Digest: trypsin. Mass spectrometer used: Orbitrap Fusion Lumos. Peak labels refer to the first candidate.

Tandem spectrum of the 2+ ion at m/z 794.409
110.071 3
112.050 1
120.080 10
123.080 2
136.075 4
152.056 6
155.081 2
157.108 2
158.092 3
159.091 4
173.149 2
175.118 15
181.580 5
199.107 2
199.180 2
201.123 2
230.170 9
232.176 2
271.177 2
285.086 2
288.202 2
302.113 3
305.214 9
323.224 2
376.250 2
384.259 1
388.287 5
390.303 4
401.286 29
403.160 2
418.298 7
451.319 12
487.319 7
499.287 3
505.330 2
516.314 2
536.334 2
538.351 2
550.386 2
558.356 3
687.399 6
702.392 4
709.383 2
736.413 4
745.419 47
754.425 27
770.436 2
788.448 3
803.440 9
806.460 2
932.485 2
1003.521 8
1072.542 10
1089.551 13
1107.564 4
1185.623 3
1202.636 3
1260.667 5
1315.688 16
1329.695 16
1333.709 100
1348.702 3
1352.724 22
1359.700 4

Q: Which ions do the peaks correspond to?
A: 175.12 -> y1 +R, 288.20 -> y2 +L, 401.29 -> y3 +L, 516.31 -> y4 +D, 702.39 -> y5 +W, 803.44 -> y6 +T, 932.49 -> y7 +E, 1003.52 -> y8 +A, 418.30 -> b1 +[+304.2071]-L, 157.11 -> y1-H2O, 158.09 -> y1-NH3, 271.18 -> y2-NH3, 384.26 -> y3-NH3, 499.29 -> y4-NH3, 1072.54 -> y9-H3PO4, 487.32 -> b2-H3PO4, 558.36 -> b3-H3PO4, 687.40 -> b4-H3PO4, 788.45 -> b5-H3PO4, 1089.55 -> b7-H3PO4, 1202.64 -> b8-H3PO4, 390.30 -> a1, 745.42 -> parent-H3PO4 2+, 403.16 -> internal TWD, 159.09 -> imm(W), 305.21 -> tag ion

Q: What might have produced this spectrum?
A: [+304.2071]-LS[+79.9663]AETWDLLR
Estimated confidence: almost certain

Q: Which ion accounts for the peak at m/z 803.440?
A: The identity of the m/z 803.440 peak is y6: the last 6 residues (TWDLLR), charge 1+.